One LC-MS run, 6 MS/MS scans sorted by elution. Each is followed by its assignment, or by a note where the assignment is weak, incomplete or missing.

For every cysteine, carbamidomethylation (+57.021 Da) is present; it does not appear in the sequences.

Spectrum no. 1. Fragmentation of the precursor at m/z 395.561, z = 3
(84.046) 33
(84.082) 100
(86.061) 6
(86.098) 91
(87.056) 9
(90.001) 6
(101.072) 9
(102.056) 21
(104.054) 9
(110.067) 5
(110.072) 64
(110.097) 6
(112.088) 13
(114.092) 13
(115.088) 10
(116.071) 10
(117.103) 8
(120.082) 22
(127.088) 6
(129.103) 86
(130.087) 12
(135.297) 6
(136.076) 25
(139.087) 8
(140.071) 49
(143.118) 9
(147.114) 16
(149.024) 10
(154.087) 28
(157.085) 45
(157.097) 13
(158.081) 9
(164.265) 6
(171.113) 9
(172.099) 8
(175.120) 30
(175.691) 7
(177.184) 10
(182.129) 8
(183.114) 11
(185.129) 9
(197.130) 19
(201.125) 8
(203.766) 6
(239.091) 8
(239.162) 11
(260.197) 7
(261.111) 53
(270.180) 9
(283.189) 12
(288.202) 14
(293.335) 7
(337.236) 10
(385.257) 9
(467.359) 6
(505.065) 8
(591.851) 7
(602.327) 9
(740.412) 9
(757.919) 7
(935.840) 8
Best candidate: LGVDNTLSPIR
Probability: 0.40
Measured neutral mass: 1183.661 Da
Peak assignments: 175.120 is y1 +R, 288.202 is y2 +I, 385.257 is y3 +P, 171.113 is b2 +LG, 270.180 is b3 +V, 143.118 is a2, 86.098 is imm L/I, 87.056 is imm N, 112.088 is imm R-NH3

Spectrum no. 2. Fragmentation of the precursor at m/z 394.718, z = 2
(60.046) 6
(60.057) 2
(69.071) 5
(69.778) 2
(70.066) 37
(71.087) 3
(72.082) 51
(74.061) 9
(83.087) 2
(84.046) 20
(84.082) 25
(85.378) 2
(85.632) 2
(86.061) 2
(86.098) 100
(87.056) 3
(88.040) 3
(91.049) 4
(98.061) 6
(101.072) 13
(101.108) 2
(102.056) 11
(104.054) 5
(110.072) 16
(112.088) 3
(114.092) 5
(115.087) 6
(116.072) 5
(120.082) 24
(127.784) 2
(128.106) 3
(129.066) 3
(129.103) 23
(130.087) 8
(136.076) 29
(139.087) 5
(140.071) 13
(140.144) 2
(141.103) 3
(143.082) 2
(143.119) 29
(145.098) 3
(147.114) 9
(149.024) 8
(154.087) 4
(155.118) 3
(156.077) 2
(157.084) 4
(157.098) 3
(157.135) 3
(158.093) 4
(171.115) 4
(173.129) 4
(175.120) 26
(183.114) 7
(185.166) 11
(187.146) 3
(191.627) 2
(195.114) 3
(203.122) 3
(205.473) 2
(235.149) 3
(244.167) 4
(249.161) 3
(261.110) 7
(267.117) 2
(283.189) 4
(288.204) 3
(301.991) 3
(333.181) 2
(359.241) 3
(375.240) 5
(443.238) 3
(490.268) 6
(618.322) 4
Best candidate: GLQDSIR
Probability: 0.65
Measured neutral mass: 787.421 Da
Peak assignments: 175.120 is y1 +R, 288.204 is y2 +I, 375.240 is y3 +S, 490.268 is y4 +D, 618.322 is y5 +Q, 171.115 is b2 +GL, 158.093 is y1-NH3, 143.119 is a2, 60.046 is imm S, 84.046 is imm Q-NH3, 86.098 is imm L/I, 88.040 is imm D, 101.072 is imm Q, 112.088 is imm R-NH3

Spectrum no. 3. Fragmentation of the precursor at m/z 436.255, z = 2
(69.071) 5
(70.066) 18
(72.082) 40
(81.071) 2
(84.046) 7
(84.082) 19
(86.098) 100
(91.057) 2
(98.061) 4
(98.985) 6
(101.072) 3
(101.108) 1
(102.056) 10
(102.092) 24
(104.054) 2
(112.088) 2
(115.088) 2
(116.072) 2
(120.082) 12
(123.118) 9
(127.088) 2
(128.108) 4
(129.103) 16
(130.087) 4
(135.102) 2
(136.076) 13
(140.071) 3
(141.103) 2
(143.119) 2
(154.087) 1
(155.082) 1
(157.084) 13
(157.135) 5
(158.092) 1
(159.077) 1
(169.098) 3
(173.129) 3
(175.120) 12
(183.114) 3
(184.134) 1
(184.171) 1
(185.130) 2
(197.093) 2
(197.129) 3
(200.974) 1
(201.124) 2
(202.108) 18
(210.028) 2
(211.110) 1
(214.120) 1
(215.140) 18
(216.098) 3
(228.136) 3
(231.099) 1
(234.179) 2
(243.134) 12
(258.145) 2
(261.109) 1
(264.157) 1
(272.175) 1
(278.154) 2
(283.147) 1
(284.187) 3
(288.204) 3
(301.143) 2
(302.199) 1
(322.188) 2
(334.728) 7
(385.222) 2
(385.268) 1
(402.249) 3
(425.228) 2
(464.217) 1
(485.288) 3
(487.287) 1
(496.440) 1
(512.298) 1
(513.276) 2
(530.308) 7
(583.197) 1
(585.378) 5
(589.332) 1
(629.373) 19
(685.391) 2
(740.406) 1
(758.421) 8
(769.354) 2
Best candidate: IEVQNLR
Probability: 0.99
Theoretical neutral mass: 870.4923 Da; Bonds covered: 6 of 6; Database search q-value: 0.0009; Measured neutral mass: 870.495 Da
Peak assignments: 175.120 is y1 +R, 288.204 is y2 +L, 402.249 is y3 +N, 530.308 is y4 +Q, 629.373 is y5 +V, 758.421 is y6 +E, 243.134 is b2 +IE, 158.092 is y1-NH3, 385.222 is y3-NH3, 512.298 is y4-H2O, 513.276 is y4-NH3, 740.406 is y6-H2O, 215.140 is a2, 228.136 is internal-VQ, 72.082 is imm V, 84.046 is imm E-H2O, 86.098 is imm L/I, 101.072 is imm Q, 102.056 is imm E, 112.088 is imm R-NH3

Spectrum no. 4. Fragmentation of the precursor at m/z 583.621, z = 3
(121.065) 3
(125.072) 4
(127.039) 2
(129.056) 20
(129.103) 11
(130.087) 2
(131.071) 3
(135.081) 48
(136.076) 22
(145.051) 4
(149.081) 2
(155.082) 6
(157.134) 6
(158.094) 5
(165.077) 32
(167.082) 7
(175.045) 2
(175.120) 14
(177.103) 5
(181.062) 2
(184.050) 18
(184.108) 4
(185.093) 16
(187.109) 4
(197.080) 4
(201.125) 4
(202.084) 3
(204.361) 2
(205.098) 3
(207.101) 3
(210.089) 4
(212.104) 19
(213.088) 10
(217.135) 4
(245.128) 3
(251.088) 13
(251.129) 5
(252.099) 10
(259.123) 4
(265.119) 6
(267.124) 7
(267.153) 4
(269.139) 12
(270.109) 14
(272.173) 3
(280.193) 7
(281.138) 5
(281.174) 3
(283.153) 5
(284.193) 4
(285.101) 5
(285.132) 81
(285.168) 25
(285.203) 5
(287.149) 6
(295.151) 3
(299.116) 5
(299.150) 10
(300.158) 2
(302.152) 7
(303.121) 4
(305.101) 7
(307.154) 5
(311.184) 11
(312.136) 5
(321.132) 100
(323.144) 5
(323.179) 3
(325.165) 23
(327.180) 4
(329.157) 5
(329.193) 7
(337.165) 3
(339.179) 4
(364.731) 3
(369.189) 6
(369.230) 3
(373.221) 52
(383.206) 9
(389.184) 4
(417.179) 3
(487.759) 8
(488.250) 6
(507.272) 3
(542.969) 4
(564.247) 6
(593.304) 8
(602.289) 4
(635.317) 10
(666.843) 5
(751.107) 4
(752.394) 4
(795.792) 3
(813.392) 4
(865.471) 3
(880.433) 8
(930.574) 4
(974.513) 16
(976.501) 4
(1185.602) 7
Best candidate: DPGFFPNPNKFDPTR
Probability: 0.99
Theoretical neutral mass: 1747.8318 Da; Bonds covered: 9 of 14; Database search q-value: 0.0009; Measured neutral mass: 1747.841 Da
Peak assignments: 175.120 is y1 +R, 373.221 is y3 +PT, 488.250 is y4 +D, 635.317 is y5 +F, 974.513 is y8 +PNK, 487.759 is y8²⁺, 1185.602 is y10 +PN, 593.304 is y10²⁺, 666.843 is y11²⁺ +F, 213.088 is b2 +DP, 270.109 is b3 +G, 417.179 is b4 +F, 564.247 is b5 +F, 158.094 is y1-NH3, 252.099 is b3-H2O, 185.093 is a2, 389.184 is a4, 302.152 is internal-PGF

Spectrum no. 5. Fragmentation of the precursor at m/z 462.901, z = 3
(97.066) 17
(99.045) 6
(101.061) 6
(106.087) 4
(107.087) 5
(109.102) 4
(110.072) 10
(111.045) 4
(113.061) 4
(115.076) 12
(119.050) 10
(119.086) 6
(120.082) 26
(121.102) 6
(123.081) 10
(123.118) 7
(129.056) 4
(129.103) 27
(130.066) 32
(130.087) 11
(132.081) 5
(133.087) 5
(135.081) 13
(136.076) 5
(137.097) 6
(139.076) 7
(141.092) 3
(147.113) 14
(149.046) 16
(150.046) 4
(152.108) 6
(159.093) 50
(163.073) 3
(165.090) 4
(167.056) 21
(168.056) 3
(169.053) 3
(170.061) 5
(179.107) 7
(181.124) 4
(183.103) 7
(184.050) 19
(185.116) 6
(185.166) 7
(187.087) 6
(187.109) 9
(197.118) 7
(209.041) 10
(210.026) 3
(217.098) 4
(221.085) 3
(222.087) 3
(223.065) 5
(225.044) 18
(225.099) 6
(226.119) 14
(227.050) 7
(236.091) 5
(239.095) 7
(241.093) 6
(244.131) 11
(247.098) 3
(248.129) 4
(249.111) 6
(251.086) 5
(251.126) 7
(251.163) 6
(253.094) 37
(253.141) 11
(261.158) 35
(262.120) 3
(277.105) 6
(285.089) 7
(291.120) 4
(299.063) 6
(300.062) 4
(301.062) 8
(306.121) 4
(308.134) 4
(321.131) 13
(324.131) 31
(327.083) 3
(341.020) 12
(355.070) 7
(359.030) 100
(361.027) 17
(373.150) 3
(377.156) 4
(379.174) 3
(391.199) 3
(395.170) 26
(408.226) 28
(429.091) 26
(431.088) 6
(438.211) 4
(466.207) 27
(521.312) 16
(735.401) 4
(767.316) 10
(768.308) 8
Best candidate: DHAAAWDVIFNK
Probability: 0.99
Theoretical neutral mass: 1385.6728 Da; Bonds covered: 10 of 11; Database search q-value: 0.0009; Measured neutral mass: 1385.681 Da
Peak assignments: 147.113 is y1 +K, 261.158 is y2 +N, 408.226 is y3 +F, 521.312 is y4 +I, 735.401 is y6 +DV, 253.094 is b2 +DH, 324.131 is b3 +A, 395.170 is b4 +A, 466.207 is b5 +A, 767.316 is b7 +WD, 129.103 is y1-H2O, 130.087 is y1-NH3, 244.131 is y2-NH3, 391.199 is y3-NH3, 306.121 is b3-H2O, 377.156 is b4-H2O, 225.099 is a2, 438.211 is a5, 373.150 is internal-AWD, 110.072 is imm H, 120.082 is imm F, 159.093 is imm W

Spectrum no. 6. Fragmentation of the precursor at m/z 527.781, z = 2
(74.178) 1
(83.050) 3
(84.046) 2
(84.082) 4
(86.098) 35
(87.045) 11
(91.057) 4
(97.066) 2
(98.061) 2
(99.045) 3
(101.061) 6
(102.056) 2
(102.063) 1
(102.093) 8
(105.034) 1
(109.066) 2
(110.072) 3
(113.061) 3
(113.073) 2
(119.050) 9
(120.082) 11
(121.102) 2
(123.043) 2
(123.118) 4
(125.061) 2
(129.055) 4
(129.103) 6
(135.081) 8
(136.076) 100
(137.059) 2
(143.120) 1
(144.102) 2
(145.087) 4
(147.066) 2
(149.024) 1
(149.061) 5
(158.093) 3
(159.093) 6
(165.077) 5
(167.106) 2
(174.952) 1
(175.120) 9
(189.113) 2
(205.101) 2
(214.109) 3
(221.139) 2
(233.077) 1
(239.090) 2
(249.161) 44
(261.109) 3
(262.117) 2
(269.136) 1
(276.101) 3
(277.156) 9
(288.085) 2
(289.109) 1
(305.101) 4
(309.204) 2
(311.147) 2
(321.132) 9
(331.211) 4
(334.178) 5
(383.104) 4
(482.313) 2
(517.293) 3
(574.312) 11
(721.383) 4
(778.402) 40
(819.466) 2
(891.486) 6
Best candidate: YLGFGWGVR
Probability: 0.99
Theoretical neutral mass: 1053.5396 Da; Bonds covered: 7 of 8; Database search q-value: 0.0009; Measured neutral mass: 1053.547 Da
Peak assignments: 175.120 is y1 +R, 331.211 is y3 +GV, 517.293 is y4 +W, 574.312 is y5 +G, 721.383 is y6 +F, 778.402 is y7 +G, 891.486 is y8 +L, 277.156 is b2 +YL, 334.178 is b3 +G, 158.093 is y1-NH3, 249.161 is a2, 86.098 is imm L/I, 120.082 is imm F, 136.076 is imm Y, 159.093 is imm W

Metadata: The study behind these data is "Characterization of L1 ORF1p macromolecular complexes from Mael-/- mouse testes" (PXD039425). The sample derives from Mus musculus. The study characterises proteins bound to LINE-1 ORF1p in testes of piRNA-deficient Maelstrom null mice, where ORF1p forms cytoplasmic aggregates in spermatocytes. Anti-ORF1p co-immunoprecipitations were compared with beads-only and IgG isotype controls in two independent experiments. The design also includes higher-stringency washes (300 mM KCl) and RNase treatment of extracts before immunoprecipitation. Enzyme used for proteolysis: trypsin. These are HCD spectra acquired on Q Exactive.